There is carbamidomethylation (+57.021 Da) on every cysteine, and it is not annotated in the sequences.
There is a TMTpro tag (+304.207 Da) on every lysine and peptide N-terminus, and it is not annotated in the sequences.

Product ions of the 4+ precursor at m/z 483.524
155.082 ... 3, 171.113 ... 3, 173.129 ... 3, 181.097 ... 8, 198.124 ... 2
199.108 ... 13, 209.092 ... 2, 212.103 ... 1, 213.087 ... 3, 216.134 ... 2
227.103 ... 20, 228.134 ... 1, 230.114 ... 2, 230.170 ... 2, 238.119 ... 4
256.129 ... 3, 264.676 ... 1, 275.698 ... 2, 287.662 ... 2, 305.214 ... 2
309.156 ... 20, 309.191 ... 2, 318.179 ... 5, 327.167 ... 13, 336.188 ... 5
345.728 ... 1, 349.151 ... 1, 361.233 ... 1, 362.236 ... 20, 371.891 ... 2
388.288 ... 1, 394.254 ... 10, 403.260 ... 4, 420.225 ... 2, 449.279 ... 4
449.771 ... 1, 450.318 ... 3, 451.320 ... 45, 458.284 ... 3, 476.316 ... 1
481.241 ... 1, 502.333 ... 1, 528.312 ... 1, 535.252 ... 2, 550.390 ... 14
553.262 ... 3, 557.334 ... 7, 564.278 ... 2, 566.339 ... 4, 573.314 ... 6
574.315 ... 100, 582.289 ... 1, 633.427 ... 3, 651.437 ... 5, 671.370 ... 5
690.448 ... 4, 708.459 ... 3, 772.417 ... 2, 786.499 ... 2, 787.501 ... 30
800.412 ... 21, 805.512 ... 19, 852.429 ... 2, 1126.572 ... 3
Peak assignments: y1 +K (451.320); y2 +V (550.390); y2^2+ (275.698); y3 +T (651.437); y4 +G (708.459); y5 +P (805.512); y5^2+ (403.260); y8^2+ +PTQ (566.339); b1 +G (362.236); b3 +PD (574.315); b4 +P (671.370); b5 +E (800.412); b8 +PTQ (1126.572); y3-18 (633.427); y4-18 (690.448); y4-18^2+ (345.728); y5-18 (787.501); y5-18^2+ (394.254); y6-18^2+ (458.284); y8-18^2+ (557.334); a5 (772.417); int(PG) (155.082); int(PT-28) (171.113); int(PT-18) (181.097); int(PT) (199.108); int(PE-18) (209.092); int(TQ-18) (212.103); int(PD) (213.087); int(PE) (227.103); int(TQ) (230.114); int(PGT-18) (238.119); int(PGT) (256.129); int(PTQ-18) (309.156); int(PTQ) (327.167); int(PTQPG) (481.241); int(PEPTQ) (553.262); int(PTQPGT) (582.289); whole tag (305.214)
Best candidate: GPDPEPTQPGTVK [confident]
Modifications: only the fixed ones | Formula: C73[13C]14H141N17[15N]4O27 | Calculated monoisotopic mass: 1930.0657 Da | Cleavages seen: 9 of 12 | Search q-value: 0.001 | From protein: Neural cell adhesion molecule 1 (Ncam1, P13595)

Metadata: Derived from Mus musculus. Sample details: extract: streptavidin-enriched biotinylated proteins; fraction: fraction 4. Digestion was done with trypsin. Fragmentation technique: HCD.